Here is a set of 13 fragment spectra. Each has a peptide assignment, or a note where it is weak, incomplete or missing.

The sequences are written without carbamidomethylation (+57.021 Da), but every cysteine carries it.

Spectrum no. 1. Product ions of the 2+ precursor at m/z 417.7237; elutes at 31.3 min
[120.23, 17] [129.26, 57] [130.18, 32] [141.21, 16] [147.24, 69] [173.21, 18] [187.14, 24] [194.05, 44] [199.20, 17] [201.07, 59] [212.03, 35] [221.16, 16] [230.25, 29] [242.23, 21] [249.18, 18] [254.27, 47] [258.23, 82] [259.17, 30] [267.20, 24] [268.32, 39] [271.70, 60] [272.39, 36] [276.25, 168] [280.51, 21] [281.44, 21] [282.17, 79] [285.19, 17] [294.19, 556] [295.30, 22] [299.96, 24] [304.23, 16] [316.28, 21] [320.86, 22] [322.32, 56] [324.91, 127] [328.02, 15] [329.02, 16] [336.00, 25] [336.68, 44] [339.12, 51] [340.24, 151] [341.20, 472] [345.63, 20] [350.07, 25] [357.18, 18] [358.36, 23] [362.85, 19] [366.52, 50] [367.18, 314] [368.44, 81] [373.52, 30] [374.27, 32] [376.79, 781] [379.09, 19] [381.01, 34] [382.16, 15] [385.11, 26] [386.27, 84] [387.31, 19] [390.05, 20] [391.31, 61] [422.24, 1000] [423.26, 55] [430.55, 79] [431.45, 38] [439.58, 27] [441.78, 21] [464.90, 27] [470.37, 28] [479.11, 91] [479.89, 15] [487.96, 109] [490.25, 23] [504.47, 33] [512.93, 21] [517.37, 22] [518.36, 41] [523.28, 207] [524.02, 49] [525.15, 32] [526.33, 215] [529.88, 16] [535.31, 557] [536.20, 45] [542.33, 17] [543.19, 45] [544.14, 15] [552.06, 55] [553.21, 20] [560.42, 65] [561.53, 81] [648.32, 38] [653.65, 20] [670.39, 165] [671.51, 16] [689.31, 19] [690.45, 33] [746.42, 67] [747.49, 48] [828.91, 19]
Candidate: EGLLQM[+15.9949]K
Posterior probability: 0.95
Modifications: oxidation on M6
Stretches of unproven order: E1-G2
Peak identities:
| m/z | ion |
|---|---|
| 147.24 | y1 |
| 187.14 | b2 |
| 276.25 | y2-H2O |
| 282.17 | b3-H2O |
| 294.19 | y2 |
| 324.91 | y5^2 |
| 422.24 | y3 |
| 423.26 | y3 13C |
| 523.28 | b5-H2O |
| 535.31 | y4 |
| 536.20 | y4 13C |
| 648.32 | y5 |
| 670.39 | b6-H2O |
| 671.51 | b6-H2O 13C |

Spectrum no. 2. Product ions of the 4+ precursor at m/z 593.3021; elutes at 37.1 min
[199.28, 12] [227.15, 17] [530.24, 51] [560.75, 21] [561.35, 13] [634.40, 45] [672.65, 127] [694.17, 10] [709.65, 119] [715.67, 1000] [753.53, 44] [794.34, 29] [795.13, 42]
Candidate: LIEDLAKPGAELPEEDEAM[+15.9949]KR
Posterior probability: 0.90
Modifications: oxidation on M19
Stretches of unproven order: L5-K7, P8-R21
Peak identities:
| m/z | ion |
|---|---|
| 227.15 | b2 |
| 530.24 | y14^3 |
| 634.40 | y17^3 |
| 672.65 | y18^3 |
| 709.65 | y19-H2O^3 |
| 715.67 | y19^3 |

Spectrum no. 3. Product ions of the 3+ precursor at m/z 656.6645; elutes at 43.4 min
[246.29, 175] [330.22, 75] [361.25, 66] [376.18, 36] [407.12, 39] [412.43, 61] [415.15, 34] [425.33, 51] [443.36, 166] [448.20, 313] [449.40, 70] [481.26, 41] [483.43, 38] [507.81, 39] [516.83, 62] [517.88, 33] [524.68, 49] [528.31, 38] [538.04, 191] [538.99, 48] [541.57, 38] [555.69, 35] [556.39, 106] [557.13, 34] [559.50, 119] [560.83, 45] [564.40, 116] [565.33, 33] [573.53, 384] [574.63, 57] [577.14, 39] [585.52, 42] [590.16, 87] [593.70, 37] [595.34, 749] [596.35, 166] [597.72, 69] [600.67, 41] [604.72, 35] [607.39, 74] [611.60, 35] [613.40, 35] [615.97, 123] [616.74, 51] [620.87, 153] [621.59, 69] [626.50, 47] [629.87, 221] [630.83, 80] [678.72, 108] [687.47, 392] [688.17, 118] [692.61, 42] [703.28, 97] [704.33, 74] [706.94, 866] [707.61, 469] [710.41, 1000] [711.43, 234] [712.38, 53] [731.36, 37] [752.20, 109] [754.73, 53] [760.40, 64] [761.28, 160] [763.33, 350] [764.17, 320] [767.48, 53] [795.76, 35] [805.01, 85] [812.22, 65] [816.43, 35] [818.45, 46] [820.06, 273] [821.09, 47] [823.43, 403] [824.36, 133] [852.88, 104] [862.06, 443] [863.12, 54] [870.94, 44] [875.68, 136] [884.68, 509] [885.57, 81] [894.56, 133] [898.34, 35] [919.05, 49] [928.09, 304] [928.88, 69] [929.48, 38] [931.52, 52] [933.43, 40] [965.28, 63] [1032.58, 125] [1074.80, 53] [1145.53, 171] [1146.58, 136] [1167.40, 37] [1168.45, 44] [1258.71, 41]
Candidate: ISELLGM[+15.9949]DKAALDFSDAR
Posterior probability: 0.99
Modifications: oxidation on M7
Stretches of unproven order: D8-K9, A17-R18
Peak identities:
| m/z | ion |
|---|---|
| 246.29 | y2 |
| 330.22 | b3 |
| 361.25 | y3 |
| 425.33 | b4-H2O |
| 443.36 | b4 |
| 448.20 | y4 |
| 449.40 | y4 13C |
| 483.43 | y9^2 |
| 538.04 | b10^2 |
| 556.39 | b5 |
| 564.40 | b11-H2O^2 |
| 573.53 | b11^2 |
| 590.16 | y16^3 |
| 595.34 | y5 |
| 596.35 | y5 13C |
| 613.40 | b6 |
| 620.87 | b12-H2O^2 |
| 629.87 | b12^2 |
| 678.72 | y12^2 or b13-H2O^2 |
| 687.47 | b13^2 |
| 706.94 | y13^2 |
| 710.41 | y6 |
| 711.43 | y6 13C |
| 752.20 | b14-H2O^2 |
| 760.40 | b7 |
| 761.28 | b14^2 |
| 763.33 | y14^2 |
| 820.06 | y15^2 |
| 823.43 | y7 |
| 824.36 | y7 13C |
| 862.06 | b16^2 |
| 875.68 | b8 or y16-H2O^2 |
| 884.68 | y16^2 |
| 894.56 | y8 |
| 928.09 | y17^2 |
| 1145.53 | b11 |
| 1146.58 | b11 13C |
| 1258.71 | b12 |

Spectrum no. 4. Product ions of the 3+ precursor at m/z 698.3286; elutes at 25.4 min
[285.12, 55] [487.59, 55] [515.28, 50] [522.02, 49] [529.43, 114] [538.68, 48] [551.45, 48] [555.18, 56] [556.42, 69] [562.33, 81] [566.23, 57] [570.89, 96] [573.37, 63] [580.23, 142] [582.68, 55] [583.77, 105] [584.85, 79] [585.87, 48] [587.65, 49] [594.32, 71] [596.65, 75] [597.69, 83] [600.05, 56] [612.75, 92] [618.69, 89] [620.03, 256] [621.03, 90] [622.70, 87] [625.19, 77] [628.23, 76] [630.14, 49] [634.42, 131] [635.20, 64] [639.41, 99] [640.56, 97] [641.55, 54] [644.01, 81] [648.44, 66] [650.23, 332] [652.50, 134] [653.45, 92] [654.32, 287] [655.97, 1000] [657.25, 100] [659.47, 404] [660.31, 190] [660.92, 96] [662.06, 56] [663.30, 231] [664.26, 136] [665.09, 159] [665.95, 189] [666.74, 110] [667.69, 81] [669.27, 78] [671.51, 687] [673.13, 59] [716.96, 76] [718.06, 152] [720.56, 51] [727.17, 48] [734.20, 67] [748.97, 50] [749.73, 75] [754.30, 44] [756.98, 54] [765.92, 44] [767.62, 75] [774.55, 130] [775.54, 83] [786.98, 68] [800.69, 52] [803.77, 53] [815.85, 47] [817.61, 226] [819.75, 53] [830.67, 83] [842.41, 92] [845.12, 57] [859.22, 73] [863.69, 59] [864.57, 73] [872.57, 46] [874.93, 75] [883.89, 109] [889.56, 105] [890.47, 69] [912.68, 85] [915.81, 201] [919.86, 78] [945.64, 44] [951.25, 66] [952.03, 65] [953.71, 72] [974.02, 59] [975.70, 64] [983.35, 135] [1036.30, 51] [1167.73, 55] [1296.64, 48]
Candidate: KAIM[+15.9949]HHEGHM[+15.9949]DDGLNLSR
Posterior probability: 0.99
Modifications: oxidation on M4 and oxidation on M10
Stretches of unproven order: A2-M4, H6-H9, G13-R18
Peak identities:
| m/z | ion |
|---|---|
| 529.43 | b9^2 |
| 655.97 | y17^3 |
| 659.47 | y6 |
| 671.51 | y12-H2O^2 |
| 718.06 | b12^2 |
| 748.97 | y13^2 |
| 774.55 | y7 |
| 775.54 | y7 13C |
| 817.61 | y14^2 |
| 889.56 | y8 |
| 890.47 | y8 13C |
| 983.35 | y17^2 |

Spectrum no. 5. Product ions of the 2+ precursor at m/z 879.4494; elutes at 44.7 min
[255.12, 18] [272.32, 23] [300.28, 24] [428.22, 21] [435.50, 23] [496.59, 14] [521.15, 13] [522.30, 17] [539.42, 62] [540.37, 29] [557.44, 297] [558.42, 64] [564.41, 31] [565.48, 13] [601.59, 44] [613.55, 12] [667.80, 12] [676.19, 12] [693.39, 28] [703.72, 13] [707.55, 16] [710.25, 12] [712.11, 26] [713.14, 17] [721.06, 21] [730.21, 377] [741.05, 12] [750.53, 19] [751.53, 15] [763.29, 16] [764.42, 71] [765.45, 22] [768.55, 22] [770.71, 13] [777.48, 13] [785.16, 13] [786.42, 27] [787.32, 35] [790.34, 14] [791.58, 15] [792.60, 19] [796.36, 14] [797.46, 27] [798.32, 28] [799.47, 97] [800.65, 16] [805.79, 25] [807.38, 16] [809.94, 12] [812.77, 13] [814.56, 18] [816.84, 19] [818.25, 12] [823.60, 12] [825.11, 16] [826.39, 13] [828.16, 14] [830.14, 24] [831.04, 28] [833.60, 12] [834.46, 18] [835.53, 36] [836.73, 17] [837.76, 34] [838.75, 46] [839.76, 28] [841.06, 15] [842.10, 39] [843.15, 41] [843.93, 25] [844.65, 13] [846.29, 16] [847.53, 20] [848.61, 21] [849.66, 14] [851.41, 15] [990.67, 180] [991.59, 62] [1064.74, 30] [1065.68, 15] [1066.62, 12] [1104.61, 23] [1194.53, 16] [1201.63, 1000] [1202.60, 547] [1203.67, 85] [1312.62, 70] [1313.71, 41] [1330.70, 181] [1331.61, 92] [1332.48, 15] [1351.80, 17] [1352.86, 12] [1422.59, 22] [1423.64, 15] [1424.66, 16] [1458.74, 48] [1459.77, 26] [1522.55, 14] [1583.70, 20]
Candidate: WLKEPNPEAEELFR
Posterior probability: 0.99
Modifications: none
Stretches of unproven order: P7-E8, L12-R14
Peak identities:
| m/z | ion |
|---|---|
| 272.32 | a2 |
| 300.28 | b2 |
| 428.22 | b3 |
| 435.50 | y3 |
| 539.42 | b4-H2O |
| 557.44 | b4 |
| 558.42 | b4 13C |
| 564.41 | y4 |
| 565.48 | y4 13C |
| 601.59 | y10^2 |
| 693.39 | y5 |
| 730.21 | y12^2 |
| 764.42 | y6 |
| 765.45 | y6 13C |
| 768.55 | b6 |
| 786.42 | y13^2 |
| 848.61 | b7-NH3 |
| 849.66 | b7-NH3 13C |
| 990.67 | y8 |
| 991.59 | y8 13C |
| 1104.61 | y9 |
| 1201.63 | y10 |
| 1202.60 | y10 13C |
| 1312.62 | y11-H2O |
| 1330.70 | y11 |
| 1331.61 | y11 13C |
| 1458.74 | y12 |
| 1459.77 | y12 13C |

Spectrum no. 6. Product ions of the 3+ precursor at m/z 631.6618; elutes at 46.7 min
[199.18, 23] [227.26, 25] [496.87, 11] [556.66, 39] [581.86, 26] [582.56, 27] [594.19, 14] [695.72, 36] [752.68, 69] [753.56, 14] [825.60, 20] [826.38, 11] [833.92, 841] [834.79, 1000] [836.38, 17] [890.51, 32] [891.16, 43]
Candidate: IIYNNLGIDEGAWMKR
Posterior probability: 0.90
Modifications: none
Stretches of unproven order: N5-L6, G7-R16
Peak identities:
| m/z | ion |
|---|---|
| 199.18 | a2 |
| 227.26 | b2 |
| 556.66 | y14^3 |
| 581.86 | y10^2 |
| 695.72 | y12^2 |
| 752.68 | y13^2 |
| 833.92 | y14^2 |
| 890.51 | y15^2 |

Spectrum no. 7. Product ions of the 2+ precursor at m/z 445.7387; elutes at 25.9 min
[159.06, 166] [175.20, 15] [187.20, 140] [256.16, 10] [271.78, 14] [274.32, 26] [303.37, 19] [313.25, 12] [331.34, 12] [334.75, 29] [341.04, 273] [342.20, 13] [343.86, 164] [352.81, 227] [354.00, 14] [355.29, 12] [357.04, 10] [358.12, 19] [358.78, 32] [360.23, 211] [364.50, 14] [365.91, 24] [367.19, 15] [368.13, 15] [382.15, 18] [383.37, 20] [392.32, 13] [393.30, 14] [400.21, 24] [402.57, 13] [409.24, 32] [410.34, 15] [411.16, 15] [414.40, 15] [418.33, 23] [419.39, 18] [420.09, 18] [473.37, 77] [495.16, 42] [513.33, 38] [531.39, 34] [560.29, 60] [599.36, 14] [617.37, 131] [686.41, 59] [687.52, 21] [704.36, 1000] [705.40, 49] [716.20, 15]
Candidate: SGASGLDKR
Posterior probability: 0.70
Peak identities:
| m/z | ion |
|---|---|
| 360.23 | b5 |
| 400.21 | y3-H2O |
| 418.33 | y3 |
| 473.37 | b6 |
| 513.33 | y4-H2O |
| 531.39 | y4 |
| 560.29 | a7 |

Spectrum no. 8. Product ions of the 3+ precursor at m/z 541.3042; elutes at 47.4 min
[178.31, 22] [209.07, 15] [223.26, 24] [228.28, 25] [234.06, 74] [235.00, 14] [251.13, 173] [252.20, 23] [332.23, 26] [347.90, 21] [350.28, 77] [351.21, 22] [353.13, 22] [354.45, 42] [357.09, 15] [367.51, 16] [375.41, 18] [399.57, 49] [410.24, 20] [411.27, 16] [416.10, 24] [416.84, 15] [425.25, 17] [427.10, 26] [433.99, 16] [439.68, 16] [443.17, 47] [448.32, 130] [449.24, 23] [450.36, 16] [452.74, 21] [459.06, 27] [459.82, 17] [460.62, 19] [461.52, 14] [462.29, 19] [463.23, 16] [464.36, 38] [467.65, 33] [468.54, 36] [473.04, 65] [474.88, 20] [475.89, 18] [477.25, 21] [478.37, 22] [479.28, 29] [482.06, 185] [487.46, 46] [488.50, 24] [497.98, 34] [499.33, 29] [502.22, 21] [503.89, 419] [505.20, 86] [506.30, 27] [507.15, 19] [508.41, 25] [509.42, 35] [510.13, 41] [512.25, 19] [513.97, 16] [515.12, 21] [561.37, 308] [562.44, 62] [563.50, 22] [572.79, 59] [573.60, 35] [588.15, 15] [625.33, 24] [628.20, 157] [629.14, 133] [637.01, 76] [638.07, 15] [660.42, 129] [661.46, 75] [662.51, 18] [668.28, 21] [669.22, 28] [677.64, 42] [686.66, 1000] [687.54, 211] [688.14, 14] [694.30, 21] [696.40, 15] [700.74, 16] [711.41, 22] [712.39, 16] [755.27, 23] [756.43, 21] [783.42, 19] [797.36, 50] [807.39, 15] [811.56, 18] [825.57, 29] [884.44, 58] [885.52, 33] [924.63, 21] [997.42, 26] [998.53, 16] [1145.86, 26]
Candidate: LHVQFLSHVLWSR
Posterior probability: 0.99
Modifications: none
Stretches of unproven order: W11-R13
Peak identities:
| m/z | ion |
|---|---|
| 223.26 | a2 |
| 251.13 | b2 |
| 332.23 | b3-H2O |
| 350.28 | b3 |
| 351.21 | b3 13C |
| 448.32 | y3 |
| 449.24 | y3 13C |
| 478.37 | b4 |
| 482.06 | b8^2 |
| 499.33 | y8^2 |
| 503.89 | y12^3 |
| 561.37 | y4 |
| 562.44 | y4 13C |
| 625.33 | b5 |
| 628.20 | y10-H2O^2 or y10-NH3^2 |
| 637.01 | y10^2 |
| 660.42 | y5 |
| 686.66 | y11^2 |
| 797.36 | y6 |
| 825.57 | b7 |
| 884.44 | y7 |
| 885.52 | y7 13C |

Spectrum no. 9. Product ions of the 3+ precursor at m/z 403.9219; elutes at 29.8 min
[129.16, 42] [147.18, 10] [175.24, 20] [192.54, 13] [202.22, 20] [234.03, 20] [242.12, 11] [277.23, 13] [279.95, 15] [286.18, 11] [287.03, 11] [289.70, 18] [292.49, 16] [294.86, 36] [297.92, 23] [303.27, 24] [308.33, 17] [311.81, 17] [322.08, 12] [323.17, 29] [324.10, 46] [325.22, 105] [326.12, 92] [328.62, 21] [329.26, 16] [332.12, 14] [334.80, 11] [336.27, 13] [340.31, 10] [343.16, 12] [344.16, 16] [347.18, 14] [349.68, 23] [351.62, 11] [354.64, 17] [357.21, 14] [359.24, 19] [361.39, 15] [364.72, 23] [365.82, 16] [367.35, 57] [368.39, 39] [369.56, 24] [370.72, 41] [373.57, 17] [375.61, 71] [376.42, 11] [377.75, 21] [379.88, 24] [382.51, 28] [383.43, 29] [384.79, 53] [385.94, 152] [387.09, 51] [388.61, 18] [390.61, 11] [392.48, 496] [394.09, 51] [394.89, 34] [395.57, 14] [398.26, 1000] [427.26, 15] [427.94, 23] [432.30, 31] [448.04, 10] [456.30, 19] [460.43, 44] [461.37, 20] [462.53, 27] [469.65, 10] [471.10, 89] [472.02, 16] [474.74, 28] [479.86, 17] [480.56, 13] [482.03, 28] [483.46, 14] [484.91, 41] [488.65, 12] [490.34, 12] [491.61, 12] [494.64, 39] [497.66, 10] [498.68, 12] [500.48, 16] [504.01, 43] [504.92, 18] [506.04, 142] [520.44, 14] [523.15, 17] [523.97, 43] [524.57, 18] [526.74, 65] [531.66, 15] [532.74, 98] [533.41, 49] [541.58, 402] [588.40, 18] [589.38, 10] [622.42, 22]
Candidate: KAVWHKLLSK
Posterior probability: 0.99
Modifications: none
Stretches of unproven order: V3-H5, L7-K10
Peak identities:
| m/z | ion |
|---|---|
| 294.86 | y5^2 |
| 398.26 | precursor-H2O^3 |
| 460.43 | y4 |
| 506.04 | y8^2 |
| 541.58 | y9^2 |
| 622.42 | b5 |

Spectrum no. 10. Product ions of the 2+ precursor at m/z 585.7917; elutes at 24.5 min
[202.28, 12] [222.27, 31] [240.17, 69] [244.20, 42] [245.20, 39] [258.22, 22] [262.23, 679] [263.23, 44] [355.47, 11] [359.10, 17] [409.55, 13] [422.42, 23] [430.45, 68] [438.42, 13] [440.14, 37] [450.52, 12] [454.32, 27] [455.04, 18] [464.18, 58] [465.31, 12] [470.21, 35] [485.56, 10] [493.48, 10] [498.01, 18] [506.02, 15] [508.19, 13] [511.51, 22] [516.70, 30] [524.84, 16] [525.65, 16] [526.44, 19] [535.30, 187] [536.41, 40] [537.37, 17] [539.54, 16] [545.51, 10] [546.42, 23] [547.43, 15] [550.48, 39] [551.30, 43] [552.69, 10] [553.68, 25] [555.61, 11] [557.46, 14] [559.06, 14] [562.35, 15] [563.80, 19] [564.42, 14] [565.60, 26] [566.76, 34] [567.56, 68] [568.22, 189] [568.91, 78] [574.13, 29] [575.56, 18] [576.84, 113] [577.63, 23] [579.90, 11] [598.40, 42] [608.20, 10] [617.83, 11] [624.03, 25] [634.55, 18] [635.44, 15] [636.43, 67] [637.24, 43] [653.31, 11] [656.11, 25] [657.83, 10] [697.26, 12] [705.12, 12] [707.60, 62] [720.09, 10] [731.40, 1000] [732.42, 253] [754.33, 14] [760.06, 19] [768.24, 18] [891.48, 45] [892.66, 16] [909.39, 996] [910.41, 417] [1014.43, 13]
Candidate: [-17.0265]-QAEKPVASDSR
Posterior probability: 0.99
Modifications: cyclisation to pyroglutamate on the N-terminus
Stretches of unproven order: Q1-E3, P5-V6, S8-D9, S10-R11
Peak identities:
| m/z | ion |
|---|---|
| 244.20 | y2-H2O |
| 262.23 | y2 |
| 430.45 | y8^2 |
| 440.14 | b4 |
| 464.18 | y4 |
| 465.31 | y4 13C |
| 535.30 | y5 |
| 536.41 | y5 13C |
| 576.84 | precursor-H2O^2 |
| 636.43 | b6 |
| 707.60 | b7 |
| 731.40 | y7 |
| 732.42 | y7 13C |
| 891.48 | b9-H2O |
| 892.66 | b9-H2O 13C |
| 909.39 | b9 |
| 910.41 | b9 13C |

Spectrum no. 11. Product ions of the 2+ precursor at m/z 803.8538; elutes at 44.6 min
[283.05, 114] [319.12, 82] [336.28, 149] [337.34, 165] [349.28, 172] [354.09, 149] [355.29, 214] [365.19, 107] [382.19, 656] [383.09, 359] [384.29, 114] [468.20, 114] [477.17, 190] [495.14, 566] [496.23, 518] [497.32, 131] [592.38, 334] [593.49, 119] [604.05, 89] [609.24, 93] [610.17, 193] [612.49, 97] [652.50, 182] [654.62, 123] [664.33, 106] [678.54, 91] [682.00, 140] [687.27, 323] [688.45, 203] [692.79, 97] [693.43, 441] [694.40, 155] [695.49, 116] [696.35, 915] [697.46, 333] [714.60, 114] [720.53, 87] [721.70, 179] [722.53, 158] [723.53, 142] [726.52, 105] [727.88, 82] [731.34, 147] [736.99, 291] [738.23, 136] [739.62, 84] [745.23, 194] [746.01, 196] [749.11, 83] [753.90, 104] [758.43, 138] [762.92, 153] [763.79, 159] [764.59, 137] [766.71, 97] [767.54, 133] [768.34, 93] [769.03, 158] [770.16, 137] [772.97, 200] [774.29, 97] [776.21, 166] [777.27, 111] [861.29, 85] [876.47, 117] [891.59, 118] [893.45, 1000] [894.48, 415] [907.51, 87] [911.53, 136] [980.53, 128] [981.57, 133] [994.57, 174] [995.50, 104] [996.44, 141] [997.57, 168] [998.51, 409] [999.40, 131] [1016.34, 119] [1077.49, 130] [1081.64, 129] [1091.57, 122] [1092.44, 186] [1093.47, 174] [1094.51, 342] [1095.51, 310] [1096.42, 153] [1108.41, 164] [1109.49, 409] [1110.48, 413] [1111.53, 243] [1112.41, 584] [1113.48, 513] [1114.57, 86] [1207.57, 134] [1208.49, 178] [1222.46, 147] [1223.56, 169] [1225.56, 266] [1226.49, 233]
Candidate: unidentified

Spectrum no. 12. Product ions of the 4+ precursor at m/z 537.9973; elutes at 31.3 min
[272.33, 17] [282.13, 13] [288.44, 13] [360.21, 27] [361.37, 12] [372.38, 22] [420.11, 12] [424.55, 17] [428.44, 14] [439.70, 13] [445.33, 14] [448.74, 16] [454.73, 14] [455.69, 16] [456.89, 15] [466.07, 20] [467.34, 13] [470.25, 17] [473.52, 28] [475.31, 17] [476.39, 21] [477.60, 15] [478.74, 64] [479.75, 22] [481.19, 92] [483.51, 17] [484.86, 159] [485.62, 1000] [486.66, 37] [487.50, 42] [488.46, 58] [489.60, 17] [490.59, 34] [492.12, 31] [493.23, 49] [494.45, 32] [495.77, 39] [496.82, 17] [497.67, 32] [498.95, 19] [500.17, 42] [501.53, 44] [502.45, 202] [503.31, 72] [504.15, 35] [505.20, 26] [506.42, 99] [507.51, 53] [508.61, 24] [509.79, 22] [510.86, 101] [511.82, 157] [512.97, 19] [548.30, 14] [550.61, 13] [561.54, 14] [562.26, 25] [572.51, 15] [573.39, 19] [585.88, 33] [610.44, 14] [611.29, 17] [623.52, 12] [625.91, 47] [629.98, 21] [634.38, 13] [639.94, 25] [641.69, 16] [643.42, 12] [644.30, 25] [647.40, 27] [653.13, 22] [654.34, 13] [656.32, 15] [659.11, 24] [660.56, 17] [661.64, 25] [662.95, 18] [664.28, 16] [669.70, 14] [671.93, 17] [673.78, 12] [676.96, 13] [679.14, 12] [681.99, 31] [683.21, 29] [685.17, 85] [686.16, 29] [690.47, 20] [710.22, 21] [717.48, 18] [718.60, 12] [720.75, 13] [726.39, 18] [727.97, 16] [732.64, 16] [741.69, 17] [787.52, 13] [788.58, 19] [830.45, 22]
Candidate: no confident match

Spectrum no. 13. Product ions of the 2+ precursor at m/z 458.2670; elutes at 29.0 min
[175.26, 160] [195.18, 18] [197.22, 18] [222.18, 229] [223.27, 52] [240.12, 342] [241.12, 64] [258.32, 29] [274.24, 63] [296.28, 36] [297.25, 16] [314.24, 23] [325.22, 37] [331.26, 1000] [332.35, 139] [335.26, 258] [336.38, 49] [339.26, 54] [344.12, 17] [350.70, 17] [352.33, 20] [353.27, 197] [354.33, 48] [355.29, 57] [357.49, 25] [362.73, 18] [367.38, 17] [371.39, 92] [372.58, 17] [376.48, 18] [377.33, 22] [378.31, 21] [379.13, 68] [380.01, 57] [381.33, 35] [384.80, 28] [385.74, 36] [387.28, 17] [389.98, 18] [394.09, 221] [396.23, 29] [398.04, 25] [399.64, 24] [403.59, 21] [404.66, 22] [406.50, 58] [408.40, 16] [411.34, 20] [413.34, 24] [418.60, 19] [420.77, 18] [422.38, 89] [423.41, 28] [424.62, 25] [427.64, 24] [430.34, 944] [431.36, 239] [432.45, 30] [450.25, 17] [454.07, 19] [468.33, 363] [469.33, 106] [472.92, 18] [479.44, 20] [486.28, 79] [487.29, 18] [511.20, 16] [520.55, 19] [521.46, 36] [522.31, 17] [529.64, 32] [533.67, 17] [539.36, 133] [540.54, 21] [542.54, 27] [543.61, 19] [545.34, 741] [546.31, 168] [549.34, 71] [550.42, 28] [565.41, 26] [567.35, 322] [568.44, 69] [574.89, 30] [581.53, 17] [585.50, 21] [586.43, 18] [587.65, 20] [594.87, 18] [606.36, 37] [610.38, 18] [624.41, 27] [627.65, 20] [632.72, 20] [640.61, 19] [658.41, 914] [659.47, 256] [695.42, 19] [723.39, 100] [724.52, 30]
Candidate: EKLDVGVR
Posterior probability: 0.98
Modifications: none
Stretches of unproven order: none
Peak identities:
| m/z | ion |
|---|---|
| 175.26 | y1 |
| 240.12 | b2-H2O |
| 274.24 | y2 |
| 314.24 | y3-NH3 |
| 331.26 | y3 |
| 353.27 | b3-H2O |
| 371.39 | b3 or b7^2 |
| 394.09 | y7^2 |
| 413.34 | y4-NH3 |
| 430.34 | y4 |
| 431.36 | y4 13C |
| 468.33 | b4-H2O |
| 486.28 | b4 |
| 487.29 | b4 13C |
| 545.34 | y5 |
| 546.31 | y5 13C |
| 567.35 | b5-H2O |
| 624.41 | b6-H2O |
| 658.41 | y6 |
| 659.47 | y6 13C |
| 723.39 | b7-H2O |

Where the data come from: Sampled organism(s): Mus musculus. Ventricular lysates immunoprecipitated (anti-RyR2, IgG or beads only) on Protein G agarose, SDS-PAGE, lanes cut into 10 slices, in-gel digestion; nanoLC-MS/MS on LTQ Orbitrap Discovery; MaxQuant LFQ and Proteome Discoverer PSM counts. Recorded for this sample: material: heart ventricle lysate; treatment: anti-RyR2 antibody. Digestion: trypsin. How were the spectra acquired? On LTQ Orbitrap Discovery, using CID. Fragment tolerance: 0.5 m/z.